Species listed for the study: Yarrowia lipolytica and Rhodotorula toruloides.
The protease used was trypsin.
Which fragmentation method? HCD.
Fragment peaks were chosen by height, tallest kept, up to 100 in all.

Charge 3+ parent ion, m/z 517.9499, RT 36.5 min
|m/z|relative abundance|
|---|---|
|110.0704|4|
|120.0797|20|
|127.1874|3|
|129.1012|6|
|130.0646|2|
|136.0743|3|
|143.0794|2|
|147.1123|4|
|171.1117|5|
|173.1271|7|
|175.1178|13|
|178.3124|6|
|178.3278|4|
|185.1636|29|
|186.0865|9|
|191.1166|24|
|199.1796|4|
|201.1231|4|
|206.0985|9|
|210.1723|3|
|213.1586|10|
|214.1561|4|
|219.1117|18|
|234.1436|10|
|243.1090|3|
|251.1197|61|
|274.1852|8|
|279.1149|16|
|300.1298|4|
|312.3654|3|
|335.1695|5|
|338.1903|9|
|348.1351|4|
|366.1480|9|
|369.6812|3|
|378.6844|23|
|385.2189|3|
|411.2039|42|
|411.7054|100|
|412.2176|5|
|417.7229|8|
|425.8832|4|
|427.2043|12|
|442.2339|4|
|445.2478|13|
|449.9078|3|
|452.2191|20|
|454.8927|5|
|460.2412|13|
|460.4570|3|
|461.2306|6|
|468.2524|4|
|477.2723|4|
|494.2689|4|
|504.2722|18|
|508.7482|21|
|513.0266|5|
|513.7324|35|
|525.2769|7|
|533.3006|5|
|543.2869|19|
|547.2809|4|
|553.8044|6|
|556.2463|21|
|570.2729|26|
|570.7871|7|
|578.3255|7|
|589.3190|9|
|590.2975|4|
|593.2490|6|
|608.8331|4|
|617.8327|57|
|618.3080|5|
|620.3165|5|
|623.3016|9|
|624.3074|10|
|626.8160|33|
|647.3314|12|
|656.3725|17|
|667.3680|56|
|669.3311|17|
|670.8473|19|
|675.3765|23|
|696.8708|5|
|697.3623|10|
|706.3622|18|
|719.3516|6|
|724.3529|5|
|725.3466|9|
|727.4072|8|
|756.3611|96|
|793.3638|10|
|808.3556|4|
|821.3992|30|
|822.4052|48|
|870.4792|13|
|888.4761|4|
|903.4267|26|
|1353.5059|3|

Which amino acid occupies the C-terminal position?
Arginine, i.e. R.

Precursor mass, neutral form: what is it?
The expression (m/z − 1.00728) × 3 evaluates to 1550.828 Da.

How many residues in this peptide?
The peptide has 15 residues.

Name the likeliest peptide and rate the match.
1. AFVGAVHSLHGTVTR | 0.99

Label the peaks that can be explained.
617.8327: y12²⁺ | 667.3680: y13²⁺ | 191.1166: a2 | 120.0797: imm. F | 219.1117: b2 | 504.2722: y9²⁺ | 175.1178: y1 | 870.4792: y8 | 445.2478: y13³⁺ | 553.8044: y10²⁺ | 533.3006: y5 | 608.8331: y12-H2O²⁺ | 110.0704: imm. H | 494.2689: y14³⁺
Likely co-fragmented peptide: RLDGTLATVDHNVPTSSRK/4 at m/z 517.53, with 147.1123: y1 | 385.2189: b3 | 477.2723: y4 | 543.2869: b5 | 578.3255: y5 | 656.3725: b6 | 675.3765: y6 | 727.4072: b7